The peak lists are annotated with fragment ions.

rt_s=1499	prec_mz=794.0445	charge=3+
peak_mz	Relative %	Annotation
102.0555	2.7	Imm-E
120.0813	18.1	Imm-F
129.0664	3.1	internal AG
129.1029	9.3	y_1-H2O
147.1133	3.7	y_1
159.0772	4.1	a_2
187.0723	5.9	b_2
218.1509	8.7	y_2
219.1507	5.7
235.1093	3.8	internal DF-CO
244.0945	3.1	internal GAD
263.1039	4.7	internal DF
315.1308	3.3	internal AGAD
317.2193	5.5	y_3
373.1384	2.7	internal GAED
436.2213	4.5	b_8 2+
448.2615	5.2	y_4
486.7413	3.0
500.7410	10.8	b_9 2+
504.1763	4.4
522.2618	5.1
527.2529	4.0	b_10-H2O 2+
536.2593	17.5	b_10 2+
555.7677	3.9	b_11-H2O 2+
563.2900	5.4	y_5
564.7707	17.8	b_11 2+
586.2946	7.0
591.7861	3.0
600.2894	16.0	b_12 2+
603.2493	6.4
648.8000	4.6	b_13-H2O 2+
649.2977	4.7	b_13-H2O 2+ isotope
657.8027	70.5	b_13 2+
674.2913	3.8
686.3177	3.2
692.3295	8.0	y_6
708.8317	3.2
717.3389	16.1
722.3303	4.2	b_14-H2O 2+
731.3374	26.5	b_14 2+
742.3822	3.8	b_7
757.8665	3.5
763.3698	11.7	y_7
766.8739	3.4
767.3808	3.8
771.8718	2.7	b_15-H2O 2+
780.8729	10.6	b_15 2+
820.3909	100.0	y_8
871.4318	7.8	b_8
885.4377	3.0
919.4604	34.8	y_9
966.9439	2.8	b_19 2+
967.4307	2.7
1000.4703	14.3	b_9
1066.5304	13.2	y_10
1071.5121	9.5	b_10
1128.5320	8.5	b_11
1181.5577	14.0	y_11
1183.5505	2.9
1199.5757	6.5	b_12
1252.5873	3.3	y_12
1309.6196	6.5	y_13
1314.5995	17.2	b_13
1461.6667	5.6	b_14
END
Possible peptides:
* GEKAREAEEAGADFVGAEDMVAK - 0.99
Molecular formula: C99H158N28O38S
Monoisotopic mass: 2379.1013 Da
Explained intensity: 87%
Backbone bonds with an ion: 17 of 22
Protein match: Large ribosomal subunit protein uL1 (rplA, A0A1M6LZI2)

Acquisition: Species of origin: Desulfofundulus sp. TPOSR. Enzymatic digestion was performed using trypsin. Instrument used: Orbitrap Exploris 480. Fragmentation used: HCD.